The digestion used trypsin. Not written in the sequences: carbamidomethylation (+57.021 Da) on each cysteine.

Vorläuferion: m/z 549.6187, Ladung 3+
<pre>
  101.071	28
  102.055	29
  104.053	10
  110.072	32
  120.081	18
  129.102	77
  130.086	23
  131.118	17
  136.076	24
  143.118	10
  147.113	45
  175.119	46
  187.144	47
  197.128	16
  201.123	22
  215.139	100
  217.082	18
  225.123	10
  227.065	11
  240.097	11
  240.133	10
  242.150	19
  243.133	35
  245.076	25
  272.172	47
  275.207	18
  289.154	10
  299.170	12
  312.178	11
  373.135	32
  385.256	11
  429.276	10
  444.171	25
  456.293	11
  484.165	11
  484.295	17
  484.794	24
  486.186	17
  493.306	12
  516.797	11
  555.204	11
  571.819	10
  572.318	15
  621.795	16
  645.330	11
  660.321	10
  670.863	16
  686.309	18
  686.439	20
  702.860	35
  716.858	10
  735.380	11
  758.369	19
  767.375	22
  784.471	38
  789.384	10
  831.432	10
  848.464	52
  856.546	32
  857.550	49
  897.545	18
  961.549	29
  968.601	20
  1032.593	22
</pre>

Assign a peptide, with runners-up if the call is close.
IEDEQALGM[Oxidation]QLQKK (0.99)

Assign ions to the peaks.
147.11 is y1, 275.21 is y2, 848.46 is y7, 961.55 is y8, 1032.59 is y9, 516.80 is y9 2+, 702.86 is y12 2+, 767.38 is y13 2+, 243.13 is b2, 686.31 is b6, 129.10 is y1-H2O, 130.09 is y1-NH3, 385.26 is y3-H2O, 784.47 is y7-CH4SO, 831.43 is y7-NH3, 897.55 is y8-CH4SO, 484.79 is y9-CH4SO 2+, 572.32 is y10-NH3 2+, 670.86 is y12-CH4SO 2+, 735.38 is y13-CH4SO 2+, 758.37 is y13-H2O 2+, 225.12 is b2-H2O, 215.14 is a2, 242.15 is internal ALG, 373.14 is internal DEQ, 444.17 is internal DEQA, 101.07 is imm. Q, 102.06 is imm. E, 104.05 is imm. M

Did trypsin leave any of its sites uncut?
1, namely after K13.

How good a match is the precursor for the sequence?
By calculation the m/z is 549.6188, which means an error of -0.2 ppm.

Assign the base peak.
mz=215.139; ion=a2; description=the first 2 residues (IE), charge 1+, minus CO

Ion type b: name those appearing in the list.
b2 and b6.